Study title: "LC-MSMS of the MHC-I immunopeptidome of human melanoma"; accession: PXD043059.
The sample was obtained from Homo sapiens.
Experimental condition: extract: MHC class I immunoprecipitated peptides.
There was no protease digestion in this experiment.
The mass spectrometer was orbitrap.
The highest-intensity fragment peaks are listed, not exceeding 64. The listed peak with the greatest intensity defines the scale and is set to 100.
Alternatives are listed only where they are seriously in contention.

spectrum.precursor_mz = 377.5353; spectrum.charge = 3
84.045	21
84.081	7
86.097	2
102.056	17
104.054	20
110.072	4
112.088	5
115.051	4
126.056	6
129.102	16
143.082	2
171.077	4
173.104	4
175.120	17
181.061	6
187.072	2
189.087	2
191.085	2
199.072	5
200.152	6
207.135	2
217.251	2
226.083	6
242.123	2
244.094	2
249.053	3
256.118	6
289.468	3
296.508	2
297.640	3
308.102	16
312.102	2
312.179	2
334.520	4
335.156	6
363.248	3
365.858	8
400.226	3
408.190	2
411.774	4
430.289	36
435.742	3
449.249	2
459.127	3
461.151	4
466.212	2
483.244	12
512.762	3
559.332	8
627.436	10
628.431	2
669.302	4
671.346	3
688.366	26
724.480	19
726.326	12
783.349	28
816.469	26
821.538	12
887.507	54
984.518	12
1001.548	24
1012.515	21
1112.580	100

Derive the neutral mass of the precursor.
Using (m/z − 1.00728) × 3, the mass is 1129.584 Da.

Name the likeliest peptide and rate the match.
ENAKEEVRR
How sure: 99%

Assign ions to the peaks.
  84.045 immonium E-H2O
  84.081 immonium K-NH3
  102.056 a(1)
  112.088 immonium R-NH3
  175.120 y(1)
  207.135 y(3)-NH3 2+
  226.083 b(2)-H2O
  244.094 b(2)
  296.508 y(7) 3+
  334.520 y(8) 3+
  400.226 y(6)-NH3 2+
  430.289 y(3)
  435.742 y(7)-NH3 2+
  559.332 y(4)
  671.346 y(5)-NH3
  783.349 b(7)-NH3
  816.469 y(6)
  887.507 y(7)
  984.518 y(8)-NH3
  1001.548 y(8)